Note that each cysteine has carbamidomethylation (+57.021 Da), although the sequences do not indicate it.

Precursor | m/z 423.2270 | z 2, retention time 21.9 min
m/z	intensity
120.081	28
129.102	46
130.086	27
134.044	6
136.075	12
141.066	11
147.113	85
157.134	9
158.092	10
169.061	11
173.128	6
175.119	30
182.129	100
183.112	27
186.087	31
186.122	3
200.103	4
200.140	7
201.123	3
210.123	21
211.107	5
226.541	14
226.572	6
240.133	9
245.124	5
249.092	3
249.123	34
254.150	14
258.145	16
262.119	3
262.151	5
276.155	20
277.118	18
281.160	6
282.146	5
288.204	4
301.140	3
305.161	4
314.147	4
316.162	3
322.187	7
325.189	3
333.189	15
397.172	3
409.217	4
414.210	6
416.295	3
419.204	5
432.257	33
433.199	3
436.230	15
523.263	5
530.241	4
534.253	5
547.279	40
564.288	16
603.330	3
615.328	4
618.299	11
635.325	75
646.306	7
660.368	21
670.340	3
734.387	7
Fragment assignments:
- y(1), 175.12
- y(2), 262.15
- y(3), 333.19
- y(4), 432.26
- y(5), 547.28
- y(6), 660.37
- b(2), 186.09
- y(2)-NH3, 245.12
- y(3)-NH3, 316.16
- b(2)-NH3, 169.06
- b(3)-H2O, 281.16
- b(3)-NH3, 282.15
- b(4)-NH3, 397.17
- a(2), 158.09
- internal-VAS-H2O, 240.13
- internal-VAS, 258.15
Putative peptide: ANLDVASR (0.99)
PTMs: none; Error: -1.0 ppm; Protein's organism: Fervidobacterium pennivorans; Precursor neutral mass: 844.439 Da; Order not fixed by the main ion series: A1-N2

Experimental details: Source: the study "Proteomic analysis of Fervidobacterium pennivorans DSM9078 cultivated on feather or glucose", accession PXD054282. The material is from Fervidobacterium pennivorans DSM 9078. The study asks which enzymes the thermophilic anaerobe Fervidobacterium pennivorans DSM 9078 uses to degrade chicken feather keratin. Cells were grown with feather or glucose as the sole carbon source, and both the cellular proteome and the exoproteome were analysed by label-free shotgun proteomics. The sample: strain: DSM 9078; genome: CP003260. enzyme=trypsin. Source instrument: Orbitrap Exploris 480.